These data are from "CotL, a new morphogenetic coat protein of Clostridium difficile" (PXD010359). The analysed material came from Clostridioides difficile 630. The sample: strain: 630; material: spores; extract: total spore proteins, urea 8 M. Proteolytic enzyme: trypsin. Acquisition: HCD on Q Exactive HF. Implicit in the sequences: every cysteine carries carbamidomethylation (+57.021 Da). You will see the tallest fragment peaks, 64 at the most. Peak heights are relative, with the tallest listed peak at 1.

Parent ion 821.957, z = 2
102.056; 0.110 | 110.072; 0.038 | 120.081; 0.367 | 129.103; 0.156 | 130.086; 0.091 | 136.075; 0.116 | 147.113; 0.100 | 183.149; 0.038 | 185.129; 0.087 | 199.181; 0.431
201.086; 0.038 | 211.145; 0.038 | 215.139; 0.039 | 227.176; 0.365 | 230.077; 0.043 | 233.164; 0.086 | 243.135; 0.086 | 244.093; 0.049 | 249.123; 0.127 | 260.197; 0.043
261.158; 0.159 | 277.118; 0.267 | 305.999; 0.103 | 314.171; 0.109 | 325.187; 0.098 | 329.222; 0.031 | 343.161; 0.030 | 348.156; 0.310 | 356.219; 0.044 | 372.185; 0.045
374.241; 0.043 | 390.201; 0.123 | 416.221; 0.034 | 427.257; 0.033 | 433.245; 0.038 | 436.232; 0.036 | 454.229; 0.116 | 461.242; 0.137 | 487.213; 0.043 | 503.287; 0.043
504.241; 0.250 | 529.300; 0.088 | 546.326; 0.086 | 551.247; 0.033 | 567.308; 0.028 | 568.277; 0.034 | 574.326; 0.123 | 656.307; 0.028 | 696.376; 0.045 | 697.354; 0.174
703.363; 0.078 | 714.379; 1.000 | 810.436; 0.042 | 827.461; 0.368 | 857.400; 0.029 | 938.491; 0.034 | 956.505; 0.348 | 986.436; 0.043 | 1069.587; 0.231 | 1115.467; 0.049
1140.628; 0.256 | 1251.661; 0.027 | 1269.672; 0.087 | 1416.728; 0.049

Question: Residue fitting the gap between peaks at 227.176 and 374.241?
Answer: The peaks are 147.065 apart, matching phenylalanine (F) with residue mass 147.068.

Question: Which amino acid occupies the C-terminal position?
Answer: Lysine [K].

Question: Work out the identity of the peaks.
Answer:
y6 714.38
a2 199.18
y7 827.46
immonium F 120.08
b2 227.18
y8 956.51
internal-FEA 348.16
internal-FE 277.12
y10 1140.63
y4 504.24
y9 1069.59
y6-NH3 697.35
y2 261.16
y1-H2O 129.10
internal-LFEA 461.24
internal-FE-CO 249.12
y3 390.20
b5 574.33
internal-PINE 454.23
immonium E 102.06
internal-EAL 314.17
y1 147.11
internal-PIN 325.19
y1-NH3 130.09
y11 1269.67
internal-AL 185.13
internal-LE 243.14
a5 546.33
y12 1416.73
internal-NE 244.09
y3-H2O 372.19
y6-H2O 696.38
internal-LEL 356.22
b4 503.29
b3 374.24
y4-NH3 487.21
y7-NH3 810.44
internal-LE-CO 215.14
internal-EA 201.09
internal-LP 211.15
internal-LP-CO 183.15
y8-H2O 938.49
internal-PINEN 568.28
internal-ALEL 427.26
y11-H2O 1251.66

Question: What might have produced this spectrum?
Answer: LLFEALELPINENK
ID confidence: near certain

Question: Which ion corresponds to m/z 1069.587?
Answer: For m/z 1069.587, the assignment is y9: the last 9 residues (LELPINENK), charge 1+.